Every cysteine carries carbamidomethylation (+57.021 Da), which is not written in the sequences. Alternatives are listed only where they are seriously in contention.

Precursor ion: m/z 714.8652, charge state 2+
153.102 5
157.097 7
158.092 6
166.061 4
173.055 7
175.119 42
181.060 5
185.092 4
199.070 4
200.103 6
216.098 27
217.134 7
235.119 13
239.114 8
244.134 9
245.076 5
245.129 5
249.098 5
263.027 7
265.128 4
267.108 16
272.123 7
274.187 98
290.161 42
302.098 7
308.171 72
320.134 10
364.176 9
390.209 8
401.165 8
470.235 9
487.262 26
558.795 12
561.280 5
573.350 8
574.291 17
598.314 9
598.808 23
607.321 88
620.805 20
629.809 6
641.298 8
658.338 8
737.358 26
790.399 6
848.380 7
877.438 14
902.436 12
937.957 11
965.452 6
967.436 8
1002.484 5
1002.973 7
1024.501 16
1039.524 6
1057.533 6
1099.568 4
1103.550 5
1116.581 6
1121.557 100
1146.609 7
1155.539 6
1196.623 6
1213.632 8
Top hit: AVHPFSSGSGLDVR, high, 99%
Modified residues: none; Chemical formula: C62H97N19O20; Calculated mass: 1427.7157 Da; Mass error: +0.1 ppm; Share of listed intensity explained: 48%; Bond coverage: 7 of 13; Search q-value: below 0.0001; Protein match: Metal-dependent carboxypeptidase (SPO2053, Q5LRS2); Protein's organism: Ruegeria pomeroyi; Order not fixed by the main ion series: A1-V2, S7-D12
Fragment assignments:
- y1, 175.119
- y2, 274.187
- y8, 790.399
- y9, 877.438
- y10, 1024.501
- y11, 1121.557
- y11(2+), 561.280
- y12(2+), 629.809
- b3, 308.171
- b12, 1155.539
- y1-NH3, 158.092
- y11-H2O, 1103.550
- y12-H2O(2+), 620.805
- b2-H2O, 153.102
- b3-H2O, 290.161
- int. PF-CO, 217.134
- int. HP, 235.119
- int. PF, 245.129

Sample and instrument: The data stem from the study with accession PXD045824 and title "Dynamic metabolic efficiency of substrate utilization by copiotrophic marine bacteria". The study covers Alteromonas macleodii and Ruegeria pomeroyi DSS-3. Conditions of this sample: strain: DSS-3; material: cells; medium: acetate. Digestion protease: trypsin. The mass spectrometer was Orbitrap Fusion.